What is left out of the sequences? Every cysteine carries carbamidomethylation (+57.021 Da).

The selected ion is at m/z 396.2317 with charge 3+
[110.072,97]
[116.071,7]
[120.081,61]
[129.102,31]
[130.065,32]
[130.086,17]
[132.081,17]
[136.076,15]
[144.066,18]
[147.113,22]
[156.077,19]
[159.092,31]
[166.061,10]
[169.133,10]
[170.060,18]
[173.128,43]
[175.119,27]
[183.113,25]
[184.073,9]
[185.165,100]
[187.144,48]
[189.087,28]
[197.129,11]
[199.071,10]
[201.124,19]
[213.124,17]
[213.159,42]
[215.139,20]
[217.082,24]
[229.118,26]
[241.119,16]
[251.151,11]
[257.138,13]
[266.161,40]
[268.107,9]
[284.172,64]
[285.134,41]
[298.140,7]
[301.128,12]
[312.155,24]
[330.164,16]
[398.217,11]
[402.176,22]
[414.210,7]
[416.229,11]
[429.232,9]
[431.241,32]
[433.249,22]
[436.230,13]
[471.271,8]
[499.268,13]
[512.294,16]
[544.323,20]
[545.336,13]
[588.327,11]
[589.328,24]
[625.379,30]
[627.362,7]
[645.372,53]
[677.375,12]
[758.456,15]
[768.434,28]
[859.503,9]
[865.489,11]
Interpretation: VLDTITLFHK - high
Formula: C56H91N13O15; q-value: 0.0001; Protein: DUF1687-domain-containing protein (NCU02595, Q7SG25); Species: Neurospora crassa
Explained peaks: 110.072 [imm H] | 120.081 [imm F] | 129.102 [y1-18] | 130.086 [y1-17] | 147.113 [y1] | 185.165 [a2] | 213.159 [b2] | 266.161 [y2-18] | 284.172 [y2] | 312.155 [internal LDT-18] | 330.164 [internal LDT] | 398.217 [internal LFH] | 414.210 [y3-17] | 429.232 [b4] | 431.241 [y3] | 499.268 [internal TLFH] | 544.323 [y4] | 627.362 [y5-18] | 645.372 [y5] | 758.456 [y6] | 859.503 [y7]

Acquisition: Sample species: Neurospora crassa. Protein digestion was performed with trypsin. Mass spectrometer used: Q Exactive.